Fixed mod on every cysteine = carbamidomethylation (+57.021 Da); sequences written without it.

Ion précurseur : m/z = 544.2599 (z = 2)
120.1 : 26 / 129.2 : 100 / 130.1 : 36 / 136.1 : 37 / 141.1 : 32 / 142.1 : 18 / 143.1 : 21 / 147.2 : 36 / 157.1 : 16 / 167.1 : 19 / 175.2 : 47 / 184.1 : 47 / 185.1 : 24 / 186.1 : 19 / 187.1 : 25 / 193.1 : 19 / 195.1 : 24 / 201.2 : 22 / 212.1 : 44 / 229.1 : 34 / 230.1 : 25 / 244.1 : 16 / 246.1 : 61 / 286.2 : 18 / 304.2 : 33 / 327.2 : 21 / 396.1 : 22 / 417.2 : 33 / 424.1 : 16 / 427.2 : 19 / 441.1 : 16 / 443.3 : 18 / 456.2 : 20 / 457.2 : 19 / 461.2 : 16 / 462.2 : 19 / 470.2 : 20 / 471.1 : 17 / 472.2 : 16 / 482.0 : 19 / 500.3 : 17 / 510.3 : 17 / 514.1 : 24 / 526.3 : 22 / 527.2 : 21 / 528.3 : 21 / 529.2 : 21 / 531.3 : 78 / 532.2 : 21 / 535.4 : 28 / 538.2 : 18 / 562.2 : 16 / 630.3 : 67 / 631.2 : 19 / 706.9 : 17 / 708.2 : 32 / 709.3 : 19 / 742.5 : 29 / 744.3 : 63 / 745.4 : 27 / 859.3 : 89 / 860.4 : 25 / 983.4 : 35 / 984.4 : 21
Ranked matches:
1) NNN[Deamidated]NVNIER (confidence 80%)
2) NNNN[Deamidated]VNIER (confidence 15%)
The doubt is over which residue is modified.
Observed mass: 1086.505 Da
Peak identities (first sequence): 157.1 [y1-H2O+], 175.2 [y1+], 201.2 [a2+], 212.1 [b2-NH3+], 229.1 [b2+], 304.2 [y2+], 327.2 [b3-NH3+], 417.2 [y3+], 441.1 [b4-NH3+], 531.3 [y4+], 532.2 [y4+ isotope], 535.4 [p-H2O++], 630.3 [y5+], 631.2 [y5+ isotope], 744.3 [y6+], 745.4 [y6+ isotope], 859.3 [y7+], 860.4 [y7+ isotope]

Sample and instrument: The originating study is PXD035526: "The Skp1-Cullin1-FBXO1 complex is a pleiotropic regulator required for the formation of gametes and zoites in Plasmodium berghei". This one is from Plasmodium berghei anka. Sample conditions: strain: ANKA; extract: anti-HA co-immunoprecipitation. Fragment m/z values are accurate only to about 0.5.